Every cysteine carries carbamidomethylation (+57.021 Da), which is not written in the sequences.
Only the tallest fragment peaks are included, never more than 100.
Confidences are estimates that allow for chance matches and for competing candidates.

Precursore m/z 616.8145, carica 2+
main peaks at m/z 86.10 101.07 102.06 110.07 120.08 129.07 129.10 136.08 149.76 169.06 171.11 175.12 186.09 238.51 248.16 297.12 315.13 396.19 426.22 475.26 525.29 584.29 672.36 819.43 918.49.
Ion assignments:
101.07  Imm-Q
102.06  a1
110.07  Imm-H
120.08  Imm-F
169.06  b2-H2O
175.12  y1
186.09  int GQ
297.12  b3-H2O
315.13  b3
396.19  b4-H2O
426.22  y3
525.29  y4
672.36  y5
819.43  y6
918.49  y7
Best hit: EGQVFFVHNR, probability 99%
Calculated mass: 1231.6098 Da
Mass error: +3.8 ppm
Share of listed intensity explained: 75%
Bond coverage: 6 of 9
Observed mass: 1231.614 Da

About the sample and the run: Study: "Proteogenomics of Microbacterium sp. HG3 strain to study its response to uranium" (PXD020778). organism=Microbacterium sp. Sample conditions: strain: HG3. Proteins were proteolysed with trypsin. Data were collected on Q Exactive HF.